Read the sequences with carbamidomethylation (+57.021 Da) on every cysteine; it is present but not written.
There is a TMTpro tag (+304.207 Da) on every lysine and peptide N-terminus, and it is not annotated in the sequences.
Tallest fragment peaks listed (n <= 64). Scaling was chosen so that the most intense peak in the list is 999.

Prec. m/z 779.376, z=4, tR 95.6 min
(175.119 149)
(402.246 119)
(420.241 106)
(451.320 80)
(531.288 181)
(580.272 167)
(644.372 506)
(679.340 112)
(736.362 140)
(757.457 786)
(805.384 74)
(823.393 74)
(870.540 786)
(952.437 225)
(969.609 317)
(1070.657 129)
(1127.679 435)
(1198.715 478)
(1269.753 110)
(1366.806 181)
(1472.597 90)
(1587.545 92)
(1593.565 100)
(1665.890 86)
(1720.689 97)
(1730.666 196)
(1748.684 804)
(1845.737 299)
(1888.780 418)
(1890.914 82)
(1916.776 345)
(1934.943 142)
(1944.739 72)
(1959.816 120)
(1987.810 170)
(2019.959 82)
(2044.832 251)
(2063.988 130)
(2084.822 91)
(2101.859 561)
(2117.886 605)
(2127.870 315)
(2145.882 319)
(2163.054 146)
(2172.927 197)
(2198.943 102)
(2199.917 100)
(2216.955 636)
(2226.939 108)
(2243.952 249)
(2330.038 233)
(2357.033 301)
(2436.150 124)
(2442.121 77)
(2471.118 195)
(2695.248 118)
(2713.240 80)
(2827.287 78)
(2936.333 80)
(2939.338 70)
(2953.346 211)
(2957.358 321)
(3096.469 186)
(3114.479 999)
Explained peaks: 175.119 [y1], 402.246 [y3], 531.288 [y4], 644.372 [y5], 757.457 [y6], 870.540 [y7], 969.609 [y8], 1070.657 [y9], 1127.679 [y10], 1198.715 [y11], 1269.753 [y12], 1366.806 [y13], 2063.988 [y19], 2163.054 [y20], 2436.150 [y23], 2695.248 [y25], 420.241 [b1], 580.272 [b2], 679.340 [b3], 736.362 [b4], 823.393 [b5], 952.437 [b6], 1748.684 [b13], 1845.737 [b14], 1916.776 [b15], 1987.810 [b16], 2044.832 [b17], 2145.882 [b18], 2471.118 [b21], 2713.240 [b23], 2827.287 [b24], 805.384 [b5-H2O], 1730.666 [b13-H2O], 2127.870 [b18-H2O], 2226.939 [b19-H2O], 1720.689 [a13], 1888.780 [a15], 1959.816 [a16], 2117.886 [a18], 3114.479 [parent]
ID: DCVGSEVENACANPAAGTVILLENLR + a calcium ion in place of two protons (+37.947 Da) (site open), probability 90%
Source protein: Phosphoglycerate kinase 1 (Pgk1, P16617)
Residues: 98-123

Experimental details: The sample was sourced from Rattus norvegicus. Recorded for this sample: material: hippocampus; time: young adult (8 weeks old at start); tmt mix: ethanol gavage and water gavage rats; fraction: 18. Protein cleavage by trypsin. What were the spectra measured on? Q Exactive HF.